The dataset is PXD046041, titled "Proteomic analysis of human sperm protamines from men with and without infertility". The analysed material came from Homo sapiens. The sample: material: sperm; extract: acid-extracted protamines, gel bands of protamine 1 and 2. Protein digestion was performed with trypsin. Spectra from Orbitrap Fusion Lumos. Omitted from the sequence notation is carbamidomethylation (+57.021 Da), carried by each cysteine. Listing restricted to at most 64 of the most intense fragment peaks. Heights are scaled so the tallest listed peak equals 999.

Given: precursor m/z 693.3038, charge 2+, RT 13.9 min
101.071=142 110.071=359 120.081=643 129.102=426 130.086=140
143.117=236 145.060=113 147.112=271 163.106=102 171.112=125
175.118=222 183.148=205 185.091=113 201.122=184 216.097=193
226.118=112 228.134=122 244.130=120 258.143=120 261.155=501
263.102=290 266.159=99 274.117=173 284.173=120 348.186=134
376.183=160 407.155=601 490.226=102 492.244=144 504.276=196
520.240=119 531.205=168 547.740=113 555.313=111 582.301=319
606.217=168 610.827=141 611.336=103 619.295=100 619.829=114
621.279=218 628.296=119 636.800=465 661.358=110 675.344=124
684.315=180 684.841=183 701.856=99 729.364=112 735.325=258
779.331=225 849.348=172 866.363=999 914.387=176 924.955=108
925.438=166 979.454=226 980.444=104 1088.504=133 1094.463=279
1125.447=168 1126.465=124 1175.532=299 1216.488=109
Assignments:
147.112 y1 +K
261.155 y2 +N
376.183 y3 +D
504.276 y4 +K
619.295 y5 +D
779.331 y6 +C
866.363 y7 +S
979.454 y8 +I
490.226 y8^2
1094.463 y9 +D
547.740 y9^2
621.279 y10^2 +F
145.060 b2 +GS
407.155 b4 +FD
520.240 b5 +I
1125.447 b10
129.102 y1-18
130.086 y1-17
244.130 y2-17
849.348 y7-17
274.117 b3-18
492.244 a5
201.122 internal IS
263.102 internal FD
120.081 F immonium
Peptide call: GSFDISCDKDNK (almost certain)
Modifications: only the fixed ones; Monoisotopic mass: 1384.5929 Da; Explained intensity: 51%; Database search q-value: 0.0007; Order not shown by the fragments: G1-S2